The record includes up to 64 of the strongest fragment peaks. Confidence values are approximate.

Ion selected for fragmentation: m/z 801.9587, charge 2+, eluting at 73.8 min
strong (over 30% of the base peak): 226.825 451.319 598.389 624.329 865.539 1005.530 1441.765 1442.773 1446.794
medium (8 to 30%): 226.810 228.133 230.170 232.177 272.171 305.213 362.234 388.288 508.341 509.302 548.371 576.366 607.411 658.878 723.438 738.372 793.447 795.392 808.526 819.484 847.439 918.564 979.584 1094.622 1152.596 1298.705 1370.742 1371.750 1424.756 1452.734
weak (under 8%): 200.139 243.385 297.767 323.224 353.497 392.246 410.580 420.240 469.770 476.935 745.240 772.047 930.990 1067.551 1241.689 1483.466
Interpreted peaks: y1 +K[TMTpro] at 451.319; y2 +F at 598.389; y4 +PL at 808.526; y5 +G at 865.539; y6 +N at 979.584; y7 +D at 1094.622; y8 +F at 1241.689; b1 +[TMTpro]-G at 362.234; b2 +F at 509.302; b3 +D at 624.329; b4 +N at 738.372; b5 +G at 795.392; b7 +PL at 1005.530; b8 +F at 1152.596; parent-17^2 at 793.447; whole tag at 305.213
Rank 1: [TMTpro]-GFDNGPLFK[TMTpro] (almost certain)
Modified residues: a TMTpro tag on the N-terminus and a TMTpro tag on K9
Elemental formula: C63[13C]14H117N13[15N]4O19
Precursor mass error: -2.1 ppm
Intensity explained: 41%

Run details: Peptides were produced with trypsin as the protease. Data acquired on Orbitrap Fusion Lumos.